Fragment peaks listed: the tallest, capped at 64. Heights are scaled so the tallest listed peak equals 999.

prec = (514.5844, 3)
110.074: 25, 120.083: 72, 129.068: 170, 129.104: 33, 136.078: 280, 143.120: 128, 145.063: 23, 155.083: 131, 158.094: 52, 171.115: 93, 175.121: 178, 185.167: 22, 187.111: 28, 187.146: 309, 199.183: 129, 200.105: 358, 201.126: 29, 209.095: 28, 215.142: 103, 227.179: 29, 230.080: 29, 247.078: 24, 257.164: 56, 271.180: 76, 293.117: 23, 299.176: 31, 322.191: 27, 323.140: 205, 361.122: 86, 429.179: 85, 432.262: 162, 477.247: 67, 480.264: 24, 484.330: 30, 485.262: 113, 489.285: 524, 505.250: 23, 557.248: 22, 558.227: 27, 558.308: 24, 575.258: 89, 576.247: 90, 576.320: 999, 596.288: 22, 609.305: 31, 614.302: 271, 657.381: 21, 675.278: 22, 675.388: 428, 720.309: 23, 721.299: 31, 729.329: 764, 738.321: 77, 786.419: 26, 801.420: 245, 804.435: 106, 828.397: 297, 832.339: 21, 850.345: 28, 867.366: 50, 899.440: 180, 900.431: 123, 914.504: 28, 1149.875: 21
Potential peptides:
1. TLMDNYEVSGGTVR (near certain)
Elemental formula: C64H104N18O24S
Calculated mass: 1540.7192 Da
Share of listed intensity explained: 49%
Backbone bonds with an ion: 8 of 13
Measured neutral mass: 1540.731 Da
Fragment matches: immonium Y = 136.078, internal-SG = 145.063, y1-NH3 = 158.094, y1 = 175.121, internal-VS = 187.111, a2 = 187.146, internal-TV = 201.126, b2 = 215.142, internal-DN = 230.080, internal-MD = 247.078, y2-NH3 = 257.164, internal-YE = 293.117, internal-MDN = 361.122, y4 = 432.262, y5 = 489.285, b5-H2O = 557.248, b5-NH3 = 558.227, y6-H2O = 558.308, b5 = 575.258, y6 = 576.320, y7-H2O = 657.381, y7 = 675.388, b6-H2O = 720.309, b6-NH3 = 721.299, b6 = 738.321, y8-H2O = 786.419, y8 = 804.435, b7-NH3 = 850.345, b7 = 867.366

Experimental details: Derived from Homo sapiens. The enzyme used for digestion was trypsin. The spectra were recorded with HCD fragmentation.